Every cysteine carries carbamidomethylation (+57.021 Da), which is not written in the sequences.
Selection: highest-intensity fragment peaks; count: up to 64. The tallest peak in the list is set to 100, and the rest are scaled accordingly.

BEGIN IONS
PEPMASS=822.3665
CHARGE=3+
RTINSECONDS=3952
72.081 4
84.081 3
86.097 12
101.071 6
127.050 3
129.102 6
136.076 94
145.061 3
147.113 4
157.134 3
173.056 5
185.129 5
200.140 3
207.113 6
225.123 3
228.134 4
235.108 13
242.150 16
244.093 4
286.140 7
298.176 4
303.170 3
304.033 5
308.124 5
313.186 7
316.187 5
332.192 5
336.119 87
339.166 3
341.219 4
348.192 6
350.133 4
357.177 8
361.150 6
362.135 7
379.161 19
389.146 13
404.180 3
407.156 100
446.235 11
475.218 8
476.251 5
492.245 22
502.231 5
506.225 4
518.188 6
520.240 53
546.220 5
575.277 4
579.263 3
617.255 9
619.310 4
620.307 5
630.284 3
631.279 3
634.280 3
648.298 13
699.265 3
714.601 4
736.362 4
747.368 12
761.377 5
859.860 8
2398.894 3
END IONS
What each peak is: 147.11 [y1 +K]; 332.19 [y3 +GQ]; 446.24 [y4 +N]; 575.28 [y5 +E]; 761.38 [y7 +SV]; 579.26 [y11(2+)]; 859.86 [y16(2+)]; 173.06 [b2 +GD]; 336.12 [b3 +Y]; 407.16 [b4 +A]; 520.24 [b5 +L]; 648.30 [b6 +Q]; 747.37 [b7 +V]; 129.10 [y1-18]; 389.15 [b4-18]; 502.23 [b5-18]; 630.28 [b6-18]; 145.06 [a2]; 308.12 [a3]; 379.16 [a4]; 492.25 [a5]; 620.31 [a6]; 157.13 [internal-AL-28]; 185.13 [internal-AL]; 200.14 [internal-QV-28]; 207.11 [internal-YA-28]; 228.13 [internal-QV]; 235.11 [internal-YA]; 242.15 [internal-LQ]; 244.09 [internal-EN]; 313.19 [internal-ALQ]; 341.22 [internal-LQV]; 348.19 [internal-YAL]; 350.13 [internal-DYA]; 476.25 [internal-YALQ]; 72.08 [immonium V]; 84.08 [immonium K-17]; 86.10 [immonium L/I]; 101.07 [immonium Q]; 136.08 [immonium Y]
Suggested sequence: GDYALQVGMNVCHGSDSVENGQK 99%
Modifications: only the fixed ones | Backbone bonds with an ion: 12 of 22 | Source protein: Nucleoside diphosphate kinase (CNAG_02285, J9VM42) | Species: Cryptococcus neoformans | Precursor neutral mass: 2464.078 Da | Order taken from the database: G1-D2, G8-C12, H13-D16, S17-V18, G21-Q22

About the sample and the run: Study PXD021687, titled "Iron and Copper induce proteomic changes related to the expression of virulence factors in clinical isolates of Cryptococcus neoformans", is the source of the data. Sample from Cryptococcus neoformans VNI. The study asks how combined iron and copper exposure changes the cytoplasmic proteome of two clinical isolates of Cryptococcus neoformans var. grubii VNI with high and low pathogenicity. Each isolate was grown in minimal medium with or without 50 µM iron plus 500 µM copper, in four biological replicates, and the conditions were compared by label-free quantitative proteomics. The sample: strain: clinical isolate 2807 (VNI); material: cytoplasmic protein extract of yeast cells; medium: minimal medium. Enzymatic digestion was performed using trypsin. Mass spectrometer: Q Exactive HF.